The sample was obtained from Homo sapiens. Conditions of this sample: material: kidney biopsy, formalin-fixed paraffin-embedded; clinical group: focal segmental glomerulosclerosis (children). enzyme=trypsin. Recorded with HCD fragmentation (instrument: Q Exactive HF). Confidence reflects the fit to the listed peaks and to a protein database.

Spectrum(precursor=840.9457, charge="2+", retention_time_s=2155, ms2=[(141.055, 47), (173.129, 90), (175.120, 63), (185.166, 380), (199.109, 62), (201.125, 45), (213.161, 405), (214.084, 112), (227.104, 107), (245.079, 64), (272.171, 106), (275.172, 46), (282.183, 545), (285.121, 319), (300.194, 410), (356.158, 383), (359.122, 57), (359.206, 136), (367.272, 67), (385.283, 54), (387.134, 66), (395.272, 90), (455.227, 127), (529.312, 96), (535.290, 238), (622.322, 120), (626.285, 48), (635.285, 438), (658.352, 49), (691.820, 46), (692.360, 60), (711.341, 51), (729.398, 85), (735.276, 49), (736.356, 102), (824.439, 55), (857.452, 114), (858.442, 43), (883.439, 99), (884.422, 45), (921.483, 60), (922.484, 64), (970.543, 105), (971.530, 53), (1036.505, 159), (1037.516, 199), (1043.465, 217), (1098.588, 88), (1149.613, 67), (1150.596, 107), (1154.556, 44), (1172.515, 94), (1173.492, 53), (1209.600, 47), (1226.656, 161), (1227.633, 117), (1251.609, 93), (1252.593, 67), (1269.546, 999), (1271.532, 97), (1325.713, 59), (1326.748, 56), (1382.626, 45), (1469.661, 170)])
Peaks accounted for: y1 (175.120) | y2 (272.171) | y3 (359.206) | y5 (529.312) | y6 (658.352) | y7 (729.398) | y8 (857.452) | y9 (970.543) | y10 (1098.588) | y11 (1226.656) | y12 (1325.713) | b2 (214.084) | b3 (285.121) | b4 (356.158) | b5 (455.227) | b7 (711.341) | b8 (824.439) | b12 (1209.600)
Proposed peptide: [Formyl]-GQAAVQQLQAEGLSPR (90%)
PTMs: formylation on the N-terminus; Chemical formula: C70H117N23O25; Calculated monoisotopic mass: 1679.8591 Da; Error: +10.6 ppm; Observed mass: 1679.877 Da; Stretches of unproven order: G1-Q2